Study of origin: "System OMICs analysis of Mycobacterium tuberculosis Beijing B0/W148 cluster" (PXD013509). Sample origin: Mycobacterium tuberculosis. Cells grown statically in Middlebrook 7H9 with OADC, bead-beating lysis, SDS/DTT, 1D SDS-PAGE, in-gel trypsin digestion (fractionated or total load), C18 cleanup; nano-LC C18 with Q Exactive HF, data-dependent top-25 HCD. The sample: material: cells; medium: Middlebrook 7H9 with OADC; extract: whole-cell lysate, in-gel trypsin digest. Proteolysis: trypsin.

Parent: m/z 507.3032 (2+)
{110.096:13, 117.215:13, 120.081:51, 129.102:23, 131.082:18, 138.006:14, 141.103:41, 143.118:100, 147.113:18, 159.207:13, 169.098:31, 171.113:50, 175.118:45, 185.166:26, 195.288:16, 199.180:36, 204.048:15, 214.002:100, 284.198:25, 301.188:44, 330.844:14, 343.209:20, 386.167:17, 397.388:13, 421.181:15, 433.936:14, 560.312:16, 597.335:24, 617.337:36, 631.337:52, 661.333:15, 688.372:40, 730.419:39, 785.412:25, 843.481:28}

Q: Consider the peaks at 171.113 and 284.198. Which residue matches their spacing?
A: Here the gap is 113.085, a match for leucine or isoleucine (L/I) with its residue mass of 113.084.

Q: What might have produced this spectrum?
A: AVLVAQDAVK
Confidence: confident

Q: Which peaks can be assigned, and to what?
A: y1-H2O = 129.102, a2 = 143.118, y1 = 147.113, b2 = 171.113, b3 = 284.198, internal AQDA = 386.167, y5 = 560.312, y6 = 631.337, y7 = 730.419, y8 = 843.481

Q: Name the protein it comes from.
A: Adenylate cyclase (A4S10_01729, A0A045KKZ3), residues 194 to 203 (other genes whose proteins hold it: 3).